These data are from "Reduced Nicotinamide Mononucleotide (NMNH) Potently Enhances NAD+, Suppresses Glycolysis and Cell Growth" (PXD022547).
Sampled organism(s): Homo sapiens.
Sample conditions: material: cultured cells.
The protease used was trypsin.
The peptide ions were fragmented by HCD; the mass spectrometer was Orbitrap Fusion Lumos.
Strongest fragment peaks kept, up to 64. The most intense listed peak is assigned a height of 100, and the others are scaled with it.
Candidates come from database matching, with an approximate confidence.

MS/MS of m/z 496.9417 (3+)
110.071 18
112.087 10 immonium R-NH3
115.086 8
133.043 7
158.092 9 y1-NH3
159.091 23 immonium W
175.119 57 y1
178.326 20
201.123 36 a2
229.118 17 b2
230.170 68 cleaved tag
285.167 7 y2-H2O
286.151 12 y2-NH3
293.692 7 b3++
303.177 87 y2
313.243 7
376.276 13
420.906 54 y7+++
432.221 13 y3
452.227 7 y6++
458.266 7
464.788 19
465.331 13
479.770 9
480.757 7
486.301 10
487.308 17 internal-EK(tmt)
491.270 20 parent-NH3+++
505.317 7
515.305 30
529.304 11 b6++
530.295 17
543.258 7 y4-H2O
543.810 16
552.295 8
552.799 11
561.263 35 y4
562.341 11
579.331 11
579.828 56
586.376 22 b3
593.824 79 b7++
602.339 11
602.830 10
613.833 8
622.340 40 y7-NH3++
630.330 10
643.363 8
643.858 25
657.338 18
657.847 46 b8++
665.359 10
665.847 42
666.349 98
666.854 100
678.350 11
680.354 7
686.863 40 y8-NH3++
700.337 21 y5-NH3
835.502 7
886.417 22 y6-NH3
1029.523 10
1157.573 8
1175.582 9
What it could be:
- VEK(tmt)WREEQR (high)
Modified residues: a TMT 6/10/11-plex tag on K3; Monoisotopic mass: 1487.8048 Da; Mass error: -1.0 ppm; Bond coverage: 6 of 8; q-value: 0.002; Protein: Probable ATP-dependent RNA helicase DDX46 (DDX46, Q7L014); Protein positions: 167-175; Protein's organism: Homo sapiens; Precursor neutral mass: 1487.803 Da; Order not fixed by the main ion series: V1-E2, W4-R5